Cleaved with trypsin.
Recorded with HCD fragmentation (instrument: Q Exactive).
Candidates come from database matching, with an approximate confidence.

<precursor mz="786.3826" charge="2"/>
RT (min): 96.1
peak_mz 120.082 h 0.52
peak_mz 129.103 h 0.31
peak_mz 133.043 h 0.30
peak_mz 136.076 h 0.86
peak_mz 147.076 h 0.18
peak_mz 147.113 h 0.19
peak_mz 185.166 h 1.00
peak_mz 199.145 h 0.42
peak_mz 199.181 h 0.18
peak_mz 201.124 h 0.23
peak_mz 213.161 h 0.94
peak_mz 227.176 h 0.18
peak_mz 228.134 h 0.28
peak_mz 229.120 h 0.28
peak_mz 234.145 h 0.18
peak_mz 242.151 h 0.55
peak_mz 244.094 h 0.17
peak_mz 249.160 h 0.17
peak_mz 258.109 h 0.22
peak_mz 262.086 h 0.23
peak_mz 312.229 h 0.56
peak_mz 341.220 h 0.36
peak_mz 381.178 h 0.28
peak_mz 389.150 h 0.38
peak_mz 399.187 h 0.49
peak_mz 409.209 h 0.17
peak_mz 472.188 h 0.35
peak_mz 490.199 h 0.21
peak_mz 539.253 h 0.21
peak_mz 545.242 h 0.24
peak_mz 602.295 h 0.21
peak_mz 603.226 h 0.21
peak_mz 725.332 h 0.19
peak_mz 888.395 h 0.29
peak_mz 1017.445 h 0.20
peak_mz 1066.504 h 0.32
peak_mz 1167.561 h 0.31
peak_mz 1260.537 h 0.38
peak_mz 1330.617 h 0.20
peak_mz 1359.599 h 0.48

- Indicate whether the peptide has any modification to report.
  No reportable modification.

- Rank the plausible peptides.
  LVVDQEYWSSMSK
Confidence: firm
Lower-ranked matches: nothing close

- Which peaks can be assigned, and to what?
  * 129.103 = y1-H2O
* 136.076 = immonium Y
* 147.113 = y1
* 185.166 = a2
* 199.145 = int. VV
* 213.161 = b2
* 234.145 = y2
* 244.094 = int. DQ
* 258.109 = int. QE
* 312.229 = b3
* 539.253 = y5
* 725.332 = y6
* 888.395 = y7
* 1017.445 = y8
* 1260.537 = y10
* 1359.599 = y11

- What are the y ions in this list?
  y1, y2, y5, y6, y7, y8, y10 and y11.